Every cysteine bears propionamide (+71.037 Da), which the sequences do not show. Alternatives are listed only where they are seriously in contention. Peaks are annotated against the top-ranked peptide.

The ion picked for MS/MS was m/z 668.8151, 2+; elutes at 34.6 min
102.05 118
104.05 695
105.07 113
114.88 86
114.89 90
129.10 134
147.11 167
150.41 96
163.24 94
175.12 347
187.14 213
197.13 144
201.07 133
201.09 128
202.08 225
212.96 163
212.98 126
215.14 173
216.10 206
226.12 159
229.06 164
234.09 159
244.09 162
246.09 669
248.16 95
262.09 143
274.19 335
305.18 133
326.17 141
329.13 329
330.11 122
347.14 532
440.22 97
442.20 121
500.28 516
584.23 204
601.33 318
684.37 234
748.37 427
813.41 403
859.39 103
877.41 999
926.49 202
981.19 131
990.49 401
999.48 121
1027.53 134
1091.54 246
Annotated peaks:
| m/z | ion |
|---|---|
| 175.12 | y1 |
| 274.19 | y2 |
| 500.28 | y4 |
| 601.33 | y5 |
| 748.37 | y6 |
| 877.41 | y7 |
| 990.49 | y8 |
| 1091.54 | y9 |
| 246.09 | b2 |
| 347.14 | b3 |
| 684.37 | y6-CH4SO |
| 813.41 | y7-CH4SO |
| 859.39 | y7-H2O |
| 926.49 | y8-CH4SO |
| 229.06 | b2-NH3 |
| 329.13 | b3-H2O |
| 330.11 | b3-NH3 |
| 187.14 | internal TL-CO |
| 197.13 | internal TL-H2O |
| 215.14 | internal TL |
| 216.10 | internal NT |
| 326.17 | internal PEV |
| 102.05 | imm(E) |
| 104.05 | imm(M) |
First choice: MNTLEM[+15.9949]TPEVR
Match confidence: 0.99
Mods: oxidation on M6; Calculated mass: 1335.6163 Da; Cleavages seen: 8 of 10; Protein match: Heme oxygenase 1 (HMOX1, Q5E9F2); Location: 187-197; Order taken from the database: M1-N2, P8-E9

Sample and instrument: Species of origin: Bos taurus. Sample details: strain: German Holstein; material: kidney cortex and medulla; medium: total mixed ration, 15% crude protein. The proteins were cleaved with trypsin. Instrument: Q Exactive HF.